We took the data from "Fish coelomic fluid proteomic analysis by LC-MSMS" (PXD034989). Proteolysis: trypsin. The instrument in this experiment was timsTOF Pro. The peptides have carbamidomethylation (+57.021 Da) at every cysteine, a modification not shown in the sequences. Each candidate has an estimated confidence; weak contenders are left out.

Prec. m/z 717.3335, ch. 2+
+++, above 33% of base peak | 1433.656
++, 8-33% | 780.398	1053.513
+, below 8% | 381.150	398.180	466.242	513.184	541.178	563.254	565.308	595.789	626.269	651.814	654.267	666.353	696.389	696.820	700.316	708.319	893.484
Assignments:
- 1433.66: p+
- 1053.51: y9+
- 780.40: y7+
- 893.48: y8+
- 595.79: y10++
- 708.32: p-H2O++
- 541.18: b5+
- 654.27: b6+
- 565.31: y5+
- 381.15: b4+
- 666.35: y6+
- 513.18: a5+
- 626.27: a6+
- 466.24: y4+
Proposed peptide: GGEHCINTVGSFR - 0.99
PTMs: only the fixed ones
Monoisotopic mass: 1432.6517 Da
Error: +0.5 ppm
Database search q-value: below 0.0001
Residues the ladder does not order: G1-E3, G10-R13